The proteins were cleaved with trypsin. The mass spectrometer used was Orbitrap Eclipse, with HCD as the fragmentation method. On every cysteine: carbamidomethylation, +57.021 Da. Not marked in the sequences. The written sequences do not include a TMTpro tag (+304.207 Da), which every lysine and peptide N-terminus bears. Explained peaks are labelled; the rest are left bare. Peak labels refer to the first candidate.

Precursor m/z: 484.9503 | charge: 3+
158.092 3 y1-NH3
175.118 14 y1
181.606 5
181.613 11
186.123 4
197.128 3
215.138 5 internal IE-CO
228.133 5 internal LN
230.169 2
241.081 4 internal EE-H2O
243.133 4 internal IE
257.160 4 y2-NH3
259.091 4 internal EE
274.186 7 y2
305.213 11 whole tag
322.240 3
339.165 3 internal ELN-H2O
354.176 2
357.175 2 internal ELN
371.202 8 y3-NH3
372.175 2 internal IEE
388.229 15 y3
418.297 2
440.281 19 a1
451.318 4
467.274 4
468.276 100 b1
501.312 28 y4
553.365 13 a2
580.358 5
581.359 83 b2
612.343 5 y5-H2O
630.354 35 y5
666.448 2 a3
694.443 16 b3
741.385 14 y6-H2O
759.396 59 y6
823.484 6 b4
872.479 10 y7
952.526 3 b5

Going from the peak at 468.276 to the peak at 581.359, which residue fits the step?
Observed 113.083, residue mass 113.084, matched to leucine or isoleucine (L/I).

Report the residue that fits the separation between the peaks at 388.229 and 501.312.
The residue mass of leucine or isoleucine (L/I) is 113.084, which matches the gap of 113.083.

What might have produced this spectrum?
* YIIEELNVR [0.99]

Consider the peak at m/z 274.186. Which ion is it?
The annotation at m/z 274.186 is y2, which stands for the last 2 residues (VR), charge 1+.